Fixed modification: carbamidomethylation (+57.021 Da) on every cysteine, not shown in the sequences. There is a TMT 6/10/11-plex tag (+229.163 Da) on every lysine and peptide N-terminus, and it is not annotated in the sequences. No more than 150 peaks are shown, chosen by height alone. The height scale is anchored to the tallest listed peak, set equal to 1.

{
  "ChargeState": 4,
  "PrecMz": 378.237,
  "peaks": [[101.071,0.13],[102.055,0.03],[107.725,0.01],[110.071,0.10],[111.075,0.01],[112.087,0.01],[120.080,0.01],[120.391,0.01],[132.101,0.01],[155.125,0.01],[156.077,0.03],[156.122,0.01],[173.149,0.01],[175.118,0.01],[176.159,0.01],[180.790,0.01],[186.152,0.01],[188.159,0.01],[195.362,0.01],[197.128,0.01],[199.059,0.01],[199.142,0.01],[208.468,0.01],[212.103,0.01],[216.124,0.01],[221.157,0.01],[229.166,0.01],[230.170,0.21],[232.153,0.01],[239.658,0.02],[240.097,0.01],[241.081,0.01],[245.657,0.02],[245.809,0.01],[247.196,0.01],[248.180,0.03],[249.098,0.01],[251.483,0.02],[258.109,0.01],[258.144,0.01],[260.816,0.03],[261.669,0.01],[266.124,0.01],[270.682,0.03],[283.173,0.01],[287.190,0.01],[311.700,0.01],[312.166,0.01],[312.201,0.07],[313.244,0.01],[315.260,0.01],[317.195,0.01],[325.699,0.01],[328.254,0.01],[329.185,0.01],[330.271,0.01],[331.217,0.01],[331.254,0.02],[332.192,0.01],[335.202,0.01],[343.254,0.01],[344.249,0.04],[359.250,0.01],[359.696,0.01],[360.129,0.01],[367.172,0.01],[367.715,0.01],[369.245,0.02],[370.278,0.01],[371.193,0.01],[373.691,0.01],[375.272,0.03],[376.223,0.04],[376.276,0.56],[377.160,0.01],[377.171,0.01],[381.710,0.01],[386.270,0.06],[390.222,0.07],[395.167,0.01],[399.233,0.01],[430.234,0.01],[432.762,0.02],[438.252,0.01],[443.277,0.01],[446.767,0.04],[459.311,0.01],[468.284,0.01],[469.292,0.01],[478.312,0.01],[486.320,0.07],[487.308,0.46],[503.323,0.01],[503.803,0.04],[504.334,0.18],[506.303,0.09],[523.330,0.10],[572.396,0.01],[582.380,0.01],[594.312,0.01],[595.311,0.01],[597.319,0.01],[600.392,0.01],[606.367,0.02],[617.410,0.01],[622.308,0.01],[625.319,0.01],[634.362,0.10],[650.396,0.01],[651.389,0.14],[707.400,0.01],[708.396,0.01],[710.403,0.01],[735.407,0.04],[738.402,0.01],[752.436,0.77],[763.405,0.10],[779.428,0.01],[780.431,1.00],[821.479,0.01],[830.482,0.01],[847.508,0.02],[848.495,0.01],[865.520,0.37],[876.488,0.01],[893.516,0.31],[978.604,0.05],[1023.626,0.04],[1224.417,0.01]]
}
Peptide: RHQELLQK
Chance of being right: 99%
Next best: -
Modifications: only the fixed ones
Chemical formula: C61[13C]8H118N18[15N]2O17
Theoretical neutral mass: 1508.9193 Da
Explained intensity: 82%
Cleavages seen: 7 of 7
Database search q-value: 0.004
Measured neutral mass: 1508.919 Da
Interpreted peaks:
Imm-Q: 101.07
Imm-E: 102.06
Imm-H: 110.07
Imm-H 13C: 111.08
Imm-R-NH3: 112.09
b2+++: 175.12
whole tag: 230.17
internal-QE-H2O: 240.10
internal-QE: 258.11
b4+++: 260.82
internal-HQ: 266.12
b3-H2O++: 317.20
y1-NH3: 359.25
internal-QEL: 371.19
y1: 376.28
internal-HQE-H2O: 377.16
b4-H2O++: 381.71
b1: 386.27
internal-HQE: 395.17
b5-H2O++: 438.25
y2-H2O: 486.32
y2-NH3: 487.31
b6++: 503.80
y2: 504.33
b2-NH3: 506.30
b2: 523.33
y3-NH3: 600.39
b3-NH3: 634.36
b3: 651.39
a4: 752.44
b4-NH3: 763.41
b4: 780.43
a5: 865.52
b5-NH3: 876.49
b5: 893.52

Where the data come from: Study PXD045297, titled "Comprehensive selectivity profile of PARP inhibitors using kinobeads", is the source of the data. Sample: Homo sapiens. Lysate mix (HEK293, K-562, placenta, HepG2) incubated with kinobeads and inhibitor dose series (30 uM start, 5-fold dilution); TMT labelled, no offline fractionation, Orbitrap LC-MS/MS. The sample: material: lysate mix of HEK293, K-562, HepG2 cells and placenta; method: kinobeads pull-down, TMT labelled. Digestion enzyme: trypsin.